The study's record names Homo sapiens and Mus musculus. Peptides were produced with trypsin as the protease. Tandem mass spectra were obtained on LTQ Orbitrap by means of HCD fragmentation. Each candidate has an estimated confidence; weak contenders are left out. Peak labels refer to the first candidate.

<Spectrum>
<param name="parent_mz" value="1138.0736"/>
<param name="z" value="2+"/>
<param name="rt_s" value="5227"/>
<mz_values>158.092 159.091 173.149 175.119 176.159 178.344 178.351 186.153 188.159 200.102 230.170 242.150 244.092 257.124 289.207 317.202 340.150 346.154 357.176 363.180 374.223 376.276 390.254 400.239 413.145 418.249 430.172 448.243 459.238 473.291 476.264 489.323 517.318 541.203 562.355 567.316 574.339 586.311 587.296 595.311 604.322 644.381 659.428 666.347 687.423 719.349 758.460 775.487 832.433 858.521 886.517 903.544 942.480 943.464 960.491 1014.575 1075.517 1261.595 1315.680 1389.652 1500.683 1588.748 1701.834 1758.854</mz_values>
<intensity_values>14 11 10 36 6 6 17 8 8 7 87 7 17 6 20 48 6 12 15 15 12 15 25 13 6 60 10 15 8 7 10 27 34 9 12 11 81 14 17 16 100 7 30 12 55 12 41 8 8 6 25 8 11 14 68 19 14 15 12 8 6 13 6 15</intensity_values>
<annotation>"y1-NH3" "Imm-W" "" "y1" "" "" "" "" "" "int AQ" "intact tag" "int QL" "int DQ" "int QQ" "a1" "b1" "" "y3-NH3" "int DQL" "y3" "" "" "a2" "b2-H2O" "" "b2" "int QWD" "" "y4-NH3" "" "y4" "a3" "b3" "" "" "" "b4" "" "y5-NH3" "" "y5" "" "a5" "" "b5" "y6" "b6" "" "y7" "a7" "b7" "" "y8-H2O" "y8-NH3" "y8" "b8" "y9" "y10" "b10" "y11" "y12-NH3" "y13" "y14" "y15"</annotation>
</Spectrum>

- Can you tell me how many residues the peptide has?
  Number of residues: 18.

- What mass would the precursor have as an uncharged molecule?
  In daltons, 2274.133, from (m/z − 1.00728) × 2.

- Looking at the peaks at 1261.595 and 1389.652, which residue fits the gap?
  Peak-to-peak difference 128.057; matches glutamine (Q), residue mass 128.059.

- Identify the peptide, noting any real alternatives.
  [TMT6plex]-STVGLAQQWDQLDQLGMR - 90%